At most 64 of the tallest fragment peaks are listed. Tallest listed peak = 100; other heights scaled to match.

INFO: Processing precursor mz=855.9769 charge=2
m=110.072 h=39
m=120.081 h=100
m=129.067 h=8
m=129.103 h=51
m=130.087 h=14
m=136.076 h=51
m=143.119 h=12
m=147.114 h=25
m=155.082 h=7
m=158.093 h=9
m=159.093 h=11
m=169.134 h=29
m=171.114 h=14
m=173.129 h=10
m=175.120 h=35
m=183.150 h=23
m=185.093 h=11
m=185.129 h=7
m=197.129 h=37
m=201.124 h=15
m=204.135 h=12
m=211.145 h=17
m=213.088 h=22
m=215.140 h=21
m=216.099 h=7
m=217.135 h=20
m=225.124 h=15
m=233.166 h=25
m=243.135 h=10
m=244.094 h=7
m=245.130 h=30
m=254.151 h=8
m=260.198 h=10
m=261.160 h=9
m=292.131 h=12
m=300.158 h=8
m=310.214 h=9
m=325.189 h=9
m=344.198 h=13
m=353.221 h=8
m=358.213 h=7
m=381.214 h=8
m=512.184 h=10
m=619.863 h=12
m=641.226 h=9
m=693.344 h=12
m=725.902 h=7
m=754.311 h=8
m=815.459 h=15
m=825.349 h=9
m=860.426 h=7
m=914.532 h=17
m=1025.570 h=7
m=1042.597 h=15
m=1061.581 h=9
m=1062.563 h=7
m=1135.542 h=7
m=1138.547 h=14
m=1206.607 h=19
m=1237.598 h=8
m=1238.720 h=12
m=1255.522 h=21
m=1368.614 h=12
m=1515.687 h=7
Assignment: FLPDPVQVQNAIELK [99%]
Elemental formula: C79H127N19O23
Precursor error: +2.4 ppm
Bonds covered: 8 of 14
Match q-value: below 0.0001
Precursor neutral mass: 1709.939 Da
Order not fixed by the main ion series: F1-L2, P5-V6, Q9-E13
Peak identities: 147.114 y1+, 260.198 y2+, 815.459 y7+, 914.532 y8+, 1042.597 y9+, 1238.720 y11+, 619.863 y11++, 725.902 y13++, 261.160 b2+, 358.213 b3+, 129.103 y1-H2O+, 130.087 y1-NH3+, 1025.570 y9-NH3+, 233.166 a2+, 325.189 int(PVQ), 120.081 imm F

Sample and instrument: Peptides were produced with trypsin as the protease. Ions fragmented via HCD.